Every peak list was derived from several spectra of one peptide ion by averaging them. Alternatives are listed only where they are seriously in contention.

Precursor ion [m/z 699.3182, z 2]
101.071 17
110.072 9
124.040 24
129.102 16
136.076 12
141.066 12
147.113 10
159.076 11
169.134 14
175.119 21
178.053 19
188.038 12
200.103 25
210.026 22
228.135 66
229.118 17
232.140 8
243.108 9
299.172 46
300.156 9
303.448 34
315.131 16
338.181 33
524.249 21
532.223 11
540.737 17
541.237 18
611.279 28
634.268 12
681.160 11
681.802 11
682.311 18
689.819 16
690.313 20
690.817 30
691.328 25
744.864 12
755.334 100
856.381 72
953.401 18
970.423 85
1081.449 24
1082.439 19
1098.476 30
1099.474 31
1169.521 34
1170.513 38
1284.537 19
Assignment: IN(deam)AQNTGSSGEYR
Confidence: strong
Other possibilities: INAQN(deam)TGSSGEYR (very weak)
The peaks do not settle the modification site.
Monoisotopic mass: 1396.6219 Da; Explained intensity: 71%; Bond coverage: 10 of 12; Residues whose order the peaks leave open: G7-S8, G10-E11
Peak labels, assuming the first: 175.119 -> y1 +R | 338.181 -> y2 +Y | 524.249 -> y4 +GE | 611.279 -> y5 +S | 755.334 -> y7 +GS | 856.381 -> y8 +T | 970.423 -> y9 +N | 1098.476 -> y10 +Q | 1169.521 -> y11 +A | 1284.537 -> y12 +N(deam) | 229.118 -> b2 +IN(deam) | 300.156 -> b3 +A | 953.401 -> y9-NH3 | 1081.449 -> y10-NH3 | 540.737 -> y10-H2O²⁺ | 541.237 -> y10-NH3²⁺ | 634.268 -> y12-NH3²⁺ | 682.311 -> b7-H2O | 690.313 -> precursor-H2O²⁺ | 141.066 -> int(TG-H2O) | 159.076 -> int(TG) | 200.103 -> int(AQ) | 243.108 -> int(QN) | 315.131 -> int(N(deam)AQ) | 101.071 -> imm Q | 136.076 -> imm Y | 690.817 -> precursor-H2O²⁺ iso1 | 691.328 -> precursor-H2O²⁺ iso2 | 1082.439 -> y10-NH3 iso1 | 1099.474 -> y10 iso1 | 1170.513 -> y11 iso1

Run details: Sampled organism(s): Escherichia coli. The fragmentation method was HCD.